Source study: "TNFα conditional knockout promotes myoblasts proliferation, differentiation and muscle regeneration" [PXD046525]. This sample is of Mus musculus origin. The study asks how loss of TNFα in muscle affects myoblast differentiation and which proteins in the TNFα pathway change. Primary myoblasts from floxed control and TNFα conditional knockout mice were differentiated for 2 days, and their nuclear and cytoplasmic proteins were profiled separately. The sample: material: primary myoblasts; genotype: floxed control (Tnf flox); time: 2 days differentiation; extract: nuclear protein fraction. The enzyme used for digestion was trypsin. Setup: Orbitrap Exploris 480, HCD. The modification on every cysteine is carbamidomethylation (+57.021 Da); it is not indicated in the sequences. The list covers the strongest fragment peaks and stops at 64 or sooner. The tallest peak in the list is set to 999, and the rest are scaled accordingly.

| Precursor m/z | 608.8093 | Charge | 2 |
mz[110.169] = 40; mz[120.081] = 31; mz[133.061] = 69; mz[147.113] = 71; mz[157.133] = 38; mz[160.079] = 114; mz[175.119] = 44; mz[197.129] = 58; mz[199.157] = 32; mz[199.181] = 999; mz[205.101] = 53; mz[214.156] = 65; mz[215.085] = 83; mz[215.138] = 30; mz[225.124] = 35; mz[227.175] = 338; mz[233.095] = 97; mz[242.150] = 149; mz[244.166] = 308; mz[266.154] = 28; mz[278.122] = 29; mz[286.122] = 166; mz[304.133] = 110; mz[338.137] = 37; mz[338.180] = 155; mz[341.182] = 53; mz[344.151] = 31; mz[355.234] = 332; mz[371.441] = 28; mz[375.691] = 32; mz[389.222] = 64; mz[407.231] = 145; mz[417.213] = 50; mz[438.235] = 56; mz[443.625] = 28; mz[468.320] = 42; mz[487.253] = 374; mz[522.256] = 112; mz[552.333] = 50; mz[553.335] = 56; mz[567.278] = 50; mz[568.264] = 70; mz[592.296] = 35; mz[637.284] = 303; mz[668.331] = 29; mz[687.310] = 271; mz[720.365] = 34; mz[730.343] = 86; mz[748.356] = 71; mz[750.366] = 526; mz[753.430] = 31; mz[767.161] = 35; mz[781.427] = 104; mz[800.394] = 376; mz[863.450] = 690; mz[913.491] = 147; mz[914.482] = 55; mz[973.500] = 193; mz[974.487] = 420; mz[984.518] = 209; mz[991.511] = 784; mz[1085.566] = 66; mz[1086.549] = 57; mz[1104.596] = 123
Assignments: 175.119 is y1 | 338.180 is y2 | 687.310 is y5 | 800.394 is y6 | 913.491 is y7 | 984.518 is y8 | 1085.566 is y9 | 233.095 is b2 | 304.133 is b3 | 417.213 is b4 | 215.085 is b2-H2O | 286.122 is b3-H2O | 205.101 is a2 | 389.222 is a4 | 120.081 is imm F
Best candidate: MTAIIFSDYR (confident, 99%)
Mods: none
Mass error: +6.8 ppm
Matched intensity: 20%
Bond coverage: 7 of 9
Protein match: Golgi apparatus protein 1 (Glg1, Q61543)
Location: 219-228
Organism: Mus musculus
Precursor neutral mass: 1215.604 Da
Probable second peptide in the scan: IIQLLDDYPK, 2+, precursor 609.34. Ions: 147.113 is y1 | 227.175 is b2 | 244.166 is y2 | 355.234 is b3 | 407.231 is y3 | 468.320 is b4 | 522.256 is y4 | 637.284 is y5 | 750.366 is y6 | 863.450 is y7 | 991.511 is y8 | 1104.596 is y9